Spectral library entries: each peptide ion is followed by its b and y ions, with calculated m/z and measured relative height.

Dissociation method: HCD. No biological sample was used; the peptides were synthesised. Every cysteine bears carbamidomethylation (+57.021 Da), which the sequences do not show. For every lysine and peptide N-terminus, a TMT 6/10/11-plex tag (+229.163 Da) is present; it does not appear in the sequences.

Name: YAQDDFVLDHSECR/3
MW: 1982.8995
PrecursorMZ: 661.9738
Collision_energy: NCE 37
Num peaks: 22
175.119 9 y1+
335.150 21 y2+
344.645 14 y5++
393.234 14 b1+
402.159 6 y6++
458.701 5 y7++
464.192 6 y3+
464.271 22 b2+
508.235 2 y8++
551.224 29 y4+
592.329 15 b3+
688.283 56 y5+
707.356 17 b4+
803.310 28 y6+
822.383 100 b5+
916.394 28 y7+
969.452 35 b6+
1015.463 7 y8+
1068.520 9 b7+
1162.531 1 y9+
1181.604 1 b8+
1296.631 4 b9+

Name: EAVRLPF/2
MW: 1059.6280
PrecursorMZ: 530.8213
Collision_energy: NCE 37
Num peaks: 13
166.086 1 y1+
263.139 89 y2+
343.213 100 b4++
359.213 18 b1+
376.223 6 y3+
399.755 13 b5++
430.250 31 b2+
448.282 7 b6++
529.318 35 b3+
532.324 6 y4+
631.393 7 y5+
685.419 6 b4+
702.430 39 y6+

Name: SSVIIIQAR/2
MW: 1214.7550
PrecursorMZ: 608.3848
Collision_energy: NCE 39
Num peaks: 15
175.119 58 y1+
246.156 9 y2+
317.202 17 b1+
374.215 8 y3+
404.234 22 b2+
487.299 10 y4+
503.303 55 b3+
600.383 13 y5+
616.387 100 b4+
713.467 13 y6+
729.471 69 b5+
812.535 8 y7+
842.555 18 b6+
899.567 17 y8+
970.613 7 b7+

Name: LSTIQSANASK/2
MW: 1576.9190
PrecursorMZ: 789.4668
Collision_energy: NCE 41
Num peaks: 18
343.254 61 b1+
376.276 100 y1+
430.286 48 b2+
463.308 35 y2+
531.334 70 b3+
534.345 19 y3+
644.418 25 b4+
648.388 24 y4+
719.425 20 y5+
772.477 30 b5+
806.457 26 y6+
859.509 18 b6+
930.546 11 b7+
934.516 13 y7+
1044.589 6 b8+
1047.600 6 y8+
1148.647 8 y9+
1235.679 7 y10+

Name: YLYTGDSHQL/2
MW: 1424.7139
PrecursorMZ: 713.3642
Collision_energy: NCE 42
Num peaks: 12
132.102 9 y1+
260.160 6 y2+
393.234 95 b1+
397.219 8 y3+
484.251 2 y4+
506.318 95 b2+
583.788 3 b8++
669.381 59 b3+
770.429 23 b4+
827.450 17 b5+
942.477 100 b6+
1029.509 29 b7+

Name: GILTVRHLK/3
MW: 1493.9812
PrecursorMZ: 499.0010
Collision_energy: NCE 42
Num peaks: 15
287.192 15 b1+
313.713 12 y3++
376.276 100 y1+
400.276 40 b2+
435.292 14 b6++
441.298 4 y5++
489.360 56 y2+
503.822 8 b7++
513.360 34 b3+
548.364 5 y7++
560.364 4 b8++
614.407 36 b4+
626.419 36 y3+
713.476 14 b5+
982.636 4 y6+

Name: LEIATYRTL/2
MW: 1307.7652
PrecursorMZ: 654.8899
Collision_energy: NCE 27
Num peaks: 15
132.102 4 y1+
233.150 29 y2+
343.254 46 b1+
389.251 5 y3+
472.297 54 b2+
538.819 100 b7++
552.314 5 y4+
585.381 25 b3+
589.343 44 b8++
653.362 9 y5+
724.399 23 y6+
757.466 29 b5+
837.483 26 y7+
920.529 10 b6+
966.525 26 y8+

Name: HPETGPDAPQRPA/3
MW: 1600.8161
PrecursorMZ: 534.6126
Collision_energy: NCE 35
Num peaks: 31
184.118 2 b1++
187.108 6 y2+
232.645 2 b2++
284.664 18 y5++
297.166 24 b3++
320.182 2 y6++
343.209 7 y3+
347.690 8 b4++
367.229 100 b1+
376.200 12 b5++
424.727 3 b6++
426.222 15 y8++
454.733 2 y9++
464.282 2 b2+
471.267 10 y4+
482.240 24 b7++
517.759 2 b8++
568.320 89 y5+
593.324 23 b3+
618.304 1 y12++
639.357 55 y6+
694.372 12 b4+
708.365 1 b11++
751.394 21 b5+
754.384 27 y7+
851.437 21 y8+
908.458 20 y9+
963.473 6 b7+
1009.506 17 y10+
1034.510 3 b8+
1138.549 2 y11+

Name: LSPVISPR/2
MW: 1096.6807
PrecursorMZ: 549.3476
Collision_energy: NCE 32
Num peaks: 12
175.119 25 y1+
272.172 20 y2+
343.254 71 b1+
359.204 11 y3+
430.286 57 b2+
472.288 6 y4+
571.356 3 y5+
626.407 59 b4+
668.409 62 y6+
739.492 60 b5+
755.441 100 y7+
826.524 71 b6+

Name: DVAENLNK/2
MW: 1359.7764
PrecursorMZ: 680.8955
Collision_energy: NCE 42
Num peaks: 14
345.197 100 b1+
376.276 33 y1+
444.266 40 b2+
490.319 29 y2+
515.303 31 b3+
603.403 11 y3+
644.345 29 b4+
717.446 12 y4+
758.388 32 b5+
846.488 7 y5+
871.472 9 b6+
917.525 9 y6+
985.515 5 b7+
1016.594 5 y7+